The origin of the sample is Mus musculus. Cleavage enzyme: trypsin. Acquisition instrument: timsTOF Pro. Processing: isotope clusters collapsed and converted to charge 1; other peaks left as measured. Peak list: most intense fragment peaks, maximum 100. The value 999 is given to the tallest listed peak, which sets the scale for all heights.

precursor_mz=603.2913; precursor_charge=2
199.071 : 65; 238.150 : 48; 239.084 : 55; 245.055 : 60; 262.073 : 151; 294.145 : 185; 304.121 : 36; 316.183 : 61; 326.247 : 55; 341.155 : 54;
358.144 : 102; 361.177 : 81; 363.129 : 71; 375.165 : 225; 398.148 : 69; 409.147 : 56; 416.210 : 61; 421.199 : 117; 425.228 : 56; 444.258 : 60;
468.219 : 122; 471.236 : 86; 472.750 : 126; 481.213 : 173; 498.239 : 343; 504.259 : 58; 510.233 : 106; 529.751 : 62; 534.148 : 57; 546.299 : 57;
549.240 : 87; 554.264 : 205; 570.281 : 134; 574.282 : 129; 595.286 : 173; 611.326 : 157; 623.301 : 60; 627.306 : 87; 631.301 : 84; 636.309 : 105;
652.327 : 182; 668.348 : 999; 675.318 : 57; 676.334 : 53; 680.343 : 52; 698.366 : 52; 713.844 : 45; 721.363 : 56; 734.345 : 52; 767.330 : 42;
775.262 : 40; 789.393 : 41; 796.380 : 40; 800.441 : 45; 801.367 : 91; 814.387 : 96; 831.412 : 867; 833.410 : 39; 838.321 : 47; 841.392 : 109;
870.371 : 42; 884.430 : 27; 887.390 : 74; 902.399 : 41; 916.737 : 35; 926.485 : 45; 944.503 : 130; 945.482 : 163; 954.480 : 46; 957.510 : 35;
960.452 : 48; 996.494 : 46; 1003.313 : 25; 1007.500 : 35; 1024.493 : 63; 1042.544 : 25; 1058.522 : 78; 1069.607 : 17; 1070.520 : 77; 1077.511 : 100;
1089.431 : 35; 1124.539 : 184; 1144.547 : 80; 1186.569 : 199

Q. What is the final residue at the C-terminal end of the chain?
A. Arginine, symbol R.

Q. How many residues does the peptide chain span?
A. Residues: 10.

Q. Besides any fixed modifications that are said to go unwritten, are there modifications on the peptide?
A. Yes, specifically oxidation on M1.

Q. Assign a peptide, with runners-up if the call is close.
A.
#1 M[Oxidation]NLYGLHEGR (0.99)

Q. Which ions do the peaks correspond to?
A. 361.18 = y3; 498.24 = y4; 611.33 = y5; 668.35 = y6; 831.41 = y7; 416.21 = y7^2; 944.50 = y8; 472.75 = y8^2; 1058.52 = y9; 375.17 = b3; 481.21 = y4-NH3; 814.39 = y7-NH3; 926.49 = y8-H2O; 245.06 = b2-NH3; 358.14 = b3-NH3; 471.24 = YGLH internal

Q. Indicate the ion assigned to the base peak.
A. That peak, m/z 668.348, is y6: the last 6 residues (GLHEGR), charge 1+.

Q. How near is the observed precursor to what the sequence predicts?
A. Compared with the calculated m/z (603.2902), the error amounts to +1.8 ppm.